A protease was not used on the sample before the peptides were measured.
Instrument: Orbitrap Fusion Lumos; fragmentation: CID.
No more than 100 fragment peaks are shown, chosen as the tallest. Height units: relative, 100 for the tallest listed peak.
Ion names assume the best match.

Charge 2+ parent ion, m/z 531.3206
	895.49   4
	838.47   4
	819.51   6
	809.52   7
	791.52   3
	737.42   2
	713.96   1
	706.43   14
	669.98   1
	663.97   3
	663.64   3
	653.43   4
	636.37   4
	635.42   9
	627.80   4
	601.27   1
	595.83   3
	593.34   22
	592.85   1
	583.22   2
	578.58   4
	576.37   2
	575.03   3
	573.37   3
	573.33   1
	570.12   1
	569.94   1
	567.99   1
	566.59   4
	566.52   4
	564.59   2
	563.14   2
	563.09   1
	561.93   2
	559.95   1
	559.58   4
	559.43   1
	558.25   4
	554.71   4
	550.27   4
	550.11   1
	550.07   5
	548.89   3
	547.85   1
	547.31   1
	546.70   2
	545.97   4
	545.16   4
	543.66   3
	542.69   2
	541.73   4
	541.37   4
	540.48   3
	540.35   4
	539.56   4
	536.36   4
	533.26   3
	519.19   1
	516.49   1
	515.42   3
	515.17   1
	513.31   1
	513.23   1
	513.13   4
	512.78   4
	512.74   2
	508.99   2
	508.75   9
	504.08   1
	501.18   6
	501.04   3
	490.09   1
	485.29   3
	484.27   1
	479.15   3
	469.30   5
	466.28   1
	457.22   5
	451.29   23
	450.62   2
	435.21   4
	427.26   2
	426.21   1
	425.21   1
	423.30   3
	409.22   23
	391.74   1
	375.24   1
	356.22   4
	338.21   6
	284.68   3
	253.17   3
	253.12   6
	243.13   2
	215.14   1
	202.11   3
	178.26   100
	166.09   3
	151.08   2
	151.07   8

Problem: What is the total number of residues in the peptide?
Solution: 9 residues long.

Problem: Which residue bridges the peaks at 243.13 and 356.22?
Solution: Observed difference: 113.09. Matching residue: leucine or isoleucine (L/I). Residue mass: 113.08.

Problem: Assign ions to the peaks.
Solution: 166.09 is y1 | 253.12 is y2 | 409.22 is y3 | 593.34 is y5 | 706.43 is y6 | 819.51 is y7 | 243.13 is b2 | 356.22 is b3 | 469.30 is b4 | 653.43 is b6 | 809.52 is b7 | 338.21 is b3-H2O | 451.29 is b4-H2O | 635.42 is b6-H2O | 791.52 is b7-H2O | 215.14 is a2

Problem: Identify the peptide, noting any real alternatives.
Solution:
1. EIILAIRSF (firm, 99%)

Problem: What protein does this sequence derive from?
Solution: Tetratricopeptide repeat protein 33 (TTC33, Q6PID6), residues 142 to 150.

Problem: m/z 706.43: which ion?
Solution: Assignment for m/z 706.43: y6, i.e. the last 6 residues (LAIRSF), charge 1+.

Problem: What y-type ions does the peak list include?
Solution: y1, y2, y3, y5, y6 and y7.

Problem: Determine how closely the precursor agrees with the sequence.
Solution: Against the calculated m/z of 531.3213, the error is -1.3 ppm.